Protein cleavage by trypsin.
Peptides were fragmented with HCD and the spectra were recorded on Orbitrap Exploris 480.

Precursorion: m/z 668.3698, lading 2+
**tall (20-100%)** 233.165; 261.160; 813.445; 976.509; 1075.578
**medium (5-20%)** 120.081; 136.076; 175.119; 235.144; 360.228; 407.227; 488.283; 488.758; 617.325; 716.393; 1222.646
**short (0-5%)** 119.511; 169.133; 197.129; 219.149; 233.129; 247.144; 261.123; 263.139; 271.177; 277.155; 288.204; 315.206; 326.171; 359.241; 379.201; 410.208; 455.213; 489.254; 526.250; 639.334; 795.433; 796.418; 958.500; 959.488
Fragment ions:
| m/z | ion |
|---|---|
| 120.081 | F immonium |
| 136.076 | Y immonium |
| 169.133 | int(PV-28) |
| 175.119 | y1 |
| 197.129 | int(PV) |
| 219.149 | int(FV-28) |
| 233.129 | int(YP-28) |
| 233.165 | a2 |
| 235.144 | int(VY-28) |
| 247.144 | int(FV) |
| 261.123 | int(YP) |
| 261.160 | b2 |
| 263.139 | int(VY) |
| 271.177 | y2-17 |
| 288.204 | y2 |
| 326.171 | int(PVE) |
| 359.241 | y3 |
| 360.228 | b3 |
| 407.227 | y7^2 |
| 410.208 | int(FVY) |
| 455.213 | int(PVEE) |
| 488.283 | y4 |
| 488.758 | y8^2 |
| 526.250 | int(PVEEA) |
| 617.325 | y5 |
| 639.334 | int(PVEEAI) |
| 716.393 | y6 |
| 795.433 | y7-18 |
| 796.418 | y7-17 |
| 813.445 | y7 |
| 958.500 | y8-18 |
| 959.488 | b8-18 |
| 976.509 | y8 |
| 1075.578 | y9 |
| 1222.646 | y10 |
Match: IFVYPVEEAIR (prob. 0.99)
Modifications: none
Molecular formula: C64H98N14O17
Calculated mass: 1334.7234 Da
Bond coverage: 10 of 10